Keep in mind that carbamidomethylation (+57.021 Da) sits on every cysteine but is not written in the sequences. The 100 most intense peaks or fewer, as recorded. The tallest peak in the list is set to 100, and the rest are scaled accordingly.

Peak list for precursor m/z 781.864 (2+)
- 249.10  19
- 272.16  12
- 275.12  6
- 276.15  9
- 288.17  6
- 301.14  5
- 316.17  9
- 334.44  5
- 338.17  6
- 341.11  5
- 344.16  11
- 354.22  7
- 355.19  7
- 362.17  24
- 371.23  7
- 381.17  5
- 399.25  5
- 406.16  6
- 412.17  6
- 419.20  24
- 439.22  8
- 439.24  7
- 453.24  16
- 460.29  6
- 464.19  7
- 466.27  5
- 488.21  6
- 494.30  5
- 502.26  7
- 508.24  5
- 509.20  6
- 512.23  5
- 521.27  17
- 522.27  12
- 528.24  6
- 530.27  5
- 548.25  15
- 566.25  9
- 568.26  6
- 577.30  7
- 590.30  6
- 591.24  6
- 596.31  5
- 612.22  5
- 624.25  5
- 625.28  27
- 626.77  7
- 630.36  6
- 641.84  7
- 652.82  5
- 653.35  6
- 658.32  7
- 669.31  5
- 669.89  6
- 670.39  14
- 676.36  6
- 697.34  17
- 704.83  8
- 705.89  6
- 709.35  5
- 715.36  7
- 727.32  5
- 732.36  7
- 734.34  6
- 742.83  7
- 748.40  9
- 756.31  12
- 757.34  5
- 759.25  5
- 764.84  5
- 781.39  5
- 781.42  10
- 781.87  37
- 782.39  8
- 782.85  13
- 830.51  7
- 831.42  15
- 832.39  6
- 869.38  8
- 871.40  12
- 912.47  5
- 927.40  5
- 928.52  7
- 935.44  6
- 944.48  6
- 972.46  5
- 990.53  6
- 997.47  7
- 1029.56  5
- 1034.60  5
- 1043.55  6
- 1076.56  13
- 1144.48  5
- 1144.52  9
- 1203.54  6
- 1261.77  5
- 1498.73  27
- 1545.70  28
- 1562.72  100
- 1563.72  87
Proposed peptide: M[Oxidation]TLGFQLMDAYEK
Confidence in the match: high
Modified residues: oxidation on M1; Molecular formula: C69H107N15O22S2; Calculated monoisotopic mass: 1561.7157 Da; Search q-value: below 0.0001; Source protein: Anion transporter (Amuc_0859, B2UQF7); Neutral mass: 1561.713 Da; Stretches of unproven order: M1-T2, D9-A10, E12-K13
Identified fragments: 625.28: y5 | 362.17: b3 | 419.20: b4 | 249.10: b2 | 548.25: b5-H2O | 756.31: y6 | 344.16: b3-H2O | 1144.52: y9 | 566.25: b5 | 276.15: y2 | 439.22: y3 | 869.38: y7 | 355.19: b4-CH4SO | 502.26: b5-CH4SO | 997.47: y8

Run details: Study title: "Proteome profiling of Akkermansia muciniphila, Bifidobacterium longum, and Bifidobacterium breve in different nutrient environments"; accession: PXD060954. The biological source of the sample is Akkermansia muciniphila ATCC BAA-835. Sample details: strain: ATCC BAA-835; treatment: monoculture; medium: BHI base medium; material: cell pellet; time: 24 h. Proteolysis: trypsin. Instrument of acquisition: timsTOF Pro.